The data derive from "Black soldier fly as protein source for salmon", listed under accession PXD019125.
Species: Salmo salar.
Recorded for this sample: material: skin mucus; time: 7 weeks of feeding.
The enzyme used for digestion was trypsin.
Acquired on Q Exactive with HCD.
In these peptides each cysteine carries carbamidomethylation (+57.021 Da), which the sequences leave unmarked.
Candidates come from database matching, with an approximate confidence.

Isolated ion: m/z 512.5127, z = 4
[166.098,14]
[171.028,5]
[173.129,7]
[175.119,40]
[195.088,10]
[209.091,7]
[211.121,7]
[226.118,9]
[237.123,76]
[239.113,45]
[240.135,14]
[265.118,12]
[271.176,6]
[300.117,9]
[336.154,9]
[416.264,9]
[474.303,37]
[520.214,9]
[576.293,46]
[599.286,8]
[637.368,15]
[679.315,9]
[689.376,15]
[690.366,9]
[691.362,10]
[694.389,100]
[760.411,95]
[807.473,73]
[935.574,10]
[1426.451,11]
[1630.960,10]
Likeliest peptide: HTPSDKADMEKLGYSLVR
Match probability: 0.90
Modified residues: none
Molecular formula: C88H143N25O29S
Theoretical neutral mass: 2046.0204 Da
Mass error: +0.6 ppm
Matched intensity: 48%
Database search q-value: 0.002
Precursor neutral mass: 2046.022 Da
Order taken from the database: H1-T2, P3-K6, A7-E10, S15-V17
Identified fragments:
[166.098,14] <?>
[171.028,5] <?>
[173.129,7] <?>
[175.119,40] <y1+>
[195.088,10] <?>
[209.091,7] <?>
[211.121,7] <a2+>
[226.118,9] <?>
[237.123,76] <?>
[239.113,45] <b2+>
[240.135,14] <?>
[265.118,12] <?>
[271.176,6] <?>
[300.117,9] <int(PSD)>
[336.154,9] <?>
[416.264,9] <?>
[474.303,37] <y4+>
[520.214,9] <b5-H2O+>
[576.293,46] <?>
[599.286,8] <?>
[637.368,15] <y5+>
[679.315,9] <?>
[689.376,15] <?>
[690.366,9] <?>
[691.362,10] <y12++>
[694.389,100] <y6+>
[760.411,95] <?>
[807.473,73] <y7+>
[935.574,10] <y8+>
[1426.451,11] <?>
[1630.960,10] <?>